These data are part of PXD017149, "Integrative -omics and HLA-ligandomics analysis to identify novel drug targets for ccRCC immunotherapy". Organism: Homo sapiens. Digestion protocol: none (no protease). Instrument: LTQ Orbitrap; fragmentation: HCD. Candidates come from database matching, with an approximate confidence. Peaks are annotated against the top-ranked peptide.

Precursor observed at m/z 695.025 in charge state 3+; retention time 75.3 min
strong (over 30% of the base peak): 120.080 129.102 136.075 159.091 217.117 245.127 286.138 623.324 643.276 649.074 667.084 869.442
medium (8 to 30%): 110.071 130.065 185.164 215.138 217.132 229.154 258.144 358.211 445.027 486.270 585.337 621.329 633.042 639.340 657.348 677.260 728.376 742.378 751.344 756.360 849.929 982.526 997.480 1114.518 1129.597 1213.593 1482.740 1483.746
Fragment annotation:
y2 +PT	217.117
y11	1114.518
y12 +V	1213.593
y16++	849.929
b3 +DGI	286.138
a3	258.144
internal PFL	358.211
internal PFLQ	486.270
internal PFLQV	585.337
imm H	110.071
imm F	120.080
Plausible peptides: {"DGIVPFLQVFGHGKANGEPT": "very likely, 90%"}
Mods: none
Chemical formula: C95H143N25O28
Calculated mass: 2082.0534 Da
Matched intensity: 35%
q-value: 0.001
Order not shown by the fragments: D1-I3, P5-Q8, F10-E18, P19-T20